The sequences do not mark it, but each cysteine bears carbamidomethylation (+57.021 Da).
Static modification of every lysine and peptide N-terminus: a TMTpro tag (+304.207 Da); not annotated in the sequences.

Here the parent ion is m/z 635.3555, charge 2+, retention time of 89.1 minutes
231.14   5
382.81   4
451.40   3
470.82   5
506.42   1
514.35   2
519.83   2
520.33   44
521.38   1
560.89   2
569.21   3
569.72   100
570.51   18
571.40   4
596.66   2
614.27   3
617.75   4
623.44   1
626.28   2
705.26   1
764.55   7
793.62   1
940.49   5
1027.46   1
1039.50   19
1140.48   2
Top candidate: AGYTDQVVI [80%]
Observed mass: 1268.696 Da
Peak labels: 231.14 y_2; 940.49 b_6; 1039.50 b_7

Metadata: The sample is from Mus musculus. The sample: material: retina; mixed conditions: nine mouse strains at 4, 12 and 18 months, both sexes, plus pooled carrier channel. Proteins were digested with trypsin. Instrument: Orbitrap Eclipse (fragmentation by CID). Fragments were measured at unit resolution, so match them within 0.5 m/z.